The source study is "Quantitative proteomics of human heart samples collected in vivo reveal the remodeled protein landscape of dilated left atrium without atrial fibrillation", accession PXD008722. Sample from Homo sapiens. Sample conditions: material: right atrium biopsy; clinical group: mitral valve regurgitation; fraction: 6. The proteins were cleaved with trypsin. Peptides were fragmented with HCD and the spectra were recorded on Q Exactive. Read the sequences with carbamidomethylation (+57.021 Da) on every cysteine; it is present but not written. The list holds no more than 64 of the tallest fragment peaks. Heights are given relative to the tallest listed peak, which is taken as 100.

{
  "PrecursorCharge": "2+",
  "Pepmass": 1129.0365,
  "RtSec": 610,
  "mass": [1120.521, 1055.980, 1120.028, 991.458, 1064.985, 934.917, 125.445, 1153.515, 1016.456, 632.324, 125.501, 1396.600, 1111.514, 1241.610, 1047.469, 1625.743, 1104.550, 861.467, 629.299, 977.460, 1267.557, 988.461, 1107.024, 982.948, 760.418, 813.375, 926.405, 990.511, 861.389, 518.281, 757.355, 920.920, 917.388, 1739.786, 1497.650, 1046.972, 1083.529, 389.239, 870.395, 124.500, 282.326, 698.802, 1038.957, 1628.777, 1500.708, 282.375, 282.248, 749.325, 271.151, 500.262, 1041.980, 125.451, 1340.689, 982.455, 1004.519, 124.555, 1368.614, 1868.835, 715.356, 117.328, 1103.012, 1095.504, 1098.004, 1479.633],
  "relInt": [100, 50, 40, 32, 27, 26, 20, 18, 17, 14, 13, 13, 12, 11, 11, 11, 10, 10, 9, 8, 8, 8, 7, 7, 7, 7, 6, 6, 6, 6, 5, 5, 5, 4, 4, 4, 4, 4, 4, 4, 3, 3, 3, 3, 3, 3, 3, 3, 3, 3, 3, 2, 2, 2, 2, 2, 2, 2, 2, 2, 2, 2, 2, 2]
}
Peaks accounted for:
- 271.151: b_2
- 389.239: y_3
- 500.262: b_4
- 518.281: y_4
- 629.299: b_5
- 632.324: y_5
- 698.802: b_11^2
- 749.325: b_12^2
- 757.355: b_6
- 760.418: y_6
- 813.375: b_13^2
- 861.389: b_14-H2O^2
- 861.467: y_7
- 870.395: b_14^2
- 917.388: b_7
- 926.405: b_15-NH3^2
- 934.917: b_15^2
- 982.455: b_16-H2O^2
- 982.948: b_16-NH3^2
- 988.461: a_8
- 990.511: y_8
- 991.458: b_16^2
- 1016.456: b_8
- 1046.972: b_17-H2O^2
- 1047.469: b_17-NH3^2
- 1055.980: b_17^2
- 1104.550: y_9
- 1120.028: prec-H2O^2
- 1120.521: prec-NH3^2
- 1153.515: b_9
- 1241.610: y_10
- 1267.557: b_10
- 1340.689: y_11
- 1368.614: a_11
- 1396.600: b_11
- 1479.633: b_12-H2O
- 1497.650: b_12
- 1500.708: y_12
- 1625.743: b_13
- 1628.777: y_13
- 1739.786: b_14
- 1868.835: b_15
Candidate: NRTQEQCVHNETKNELEK
Conf.: very strong
Precursor mass error: +1.4 ppm
Bonds covered: 15 of 17
Protein match: Dynamin-like GTPase OPA1, mitochondrial (OPA1, O60313)
Species: Homo sapiens
Neutral mass: 2256.058 Da
Order not shown by the fragments: N1-R2, T3-Q4